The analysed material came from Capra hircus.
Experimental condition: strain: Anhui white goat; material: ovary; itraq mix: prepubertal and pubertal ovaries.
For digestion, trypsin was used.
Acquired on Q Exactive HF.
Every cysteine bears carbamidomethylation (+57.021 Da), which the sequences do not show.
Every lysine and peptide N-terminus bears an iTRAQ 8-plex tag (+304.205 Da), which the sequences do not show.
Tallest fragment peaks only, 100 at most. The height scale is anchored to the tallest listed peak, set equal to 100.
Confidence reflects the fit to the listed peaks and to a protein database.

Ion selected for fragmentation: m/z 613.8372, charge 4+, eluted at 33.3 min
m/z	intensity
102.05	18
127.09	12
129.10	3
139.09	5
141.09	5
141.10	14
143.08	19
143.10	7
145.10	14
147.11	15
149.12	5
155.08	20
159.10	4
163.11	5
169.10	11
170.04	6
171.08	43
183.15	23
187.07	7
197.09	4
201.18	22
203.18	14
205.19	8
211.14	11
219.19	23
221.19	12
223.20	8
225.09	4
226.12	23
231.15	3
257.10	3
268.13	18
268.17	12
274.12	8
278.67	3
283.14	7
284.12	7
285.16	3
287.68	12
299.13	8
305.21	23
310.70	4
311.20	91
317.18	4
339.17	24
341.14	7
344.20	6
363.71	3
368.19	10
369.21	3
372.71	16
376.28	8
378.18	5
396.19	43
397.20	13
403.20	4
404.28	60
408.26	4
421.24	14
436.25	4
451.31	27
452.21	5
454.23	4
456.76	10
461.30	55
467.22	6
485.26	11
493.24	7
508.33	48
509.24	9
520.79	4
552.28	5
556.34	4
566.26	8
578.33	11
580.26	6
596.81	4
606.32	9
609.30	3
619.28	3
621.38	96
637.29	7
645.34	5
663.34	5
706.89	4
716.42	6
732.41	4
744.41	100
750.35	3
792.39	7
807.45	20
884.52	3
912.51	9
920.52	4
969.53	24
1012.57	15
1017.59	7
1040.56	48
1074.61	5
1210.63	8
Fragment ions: 102.05 = immonium E; 127.09 = int GP-CO; 143.08 = int GP(ox)-CO; 155.08 = int GP; 169.10 = int PA; 171.08 = int GP(ox); 183.15 = int PL-CO; 187.07 = int GE; 211.14 = int PL; 226.12 = int GPA; 268.13 = int P(ox)GP; 268.17 = int GPL; 283.14 = int GPAG; 284.12 = int GP(ox)P(ox); 299.13 = int GAP(ox)G; 311.20 = y3(2+); 339.17 = int P(ox)GPA; 341.14 = int GP(ox)P(ox)G; 376.28 = a1; 396.19 = int P(ox)GPAG; 404.28 = b1; 436.25 = int PAGPL; 451.31 = y1; 452.21 = int P(ox)P(ox)GPA; 461.30 = b2; 467.22 = int P(ox)GPAGA; 493.24 = int P(ox)GPAGP; 508.33 = y2; 509.24 = int P(ox)P(ox)GPAG; 556.34 = b3-H2O; 621.38 = y3; 706.89 = y12(2+); 716.42 = a5; 732.41 = y4-H2O; 744.41 = b5; 807.45 = y5; 912.51 = b7; 920.52 = y6; 969.53 = b8; 1012.57 = a9; 1017.59 = y7; 1040.56 = b9; 1074.61 = y8; 1210.63 = b11
Call: VGP(ox)P(ox)GPAGAP(ox)GPAGPLGEP(ox)GK
Estimated probability: 0.75
Neutral mass: 2451.320 Da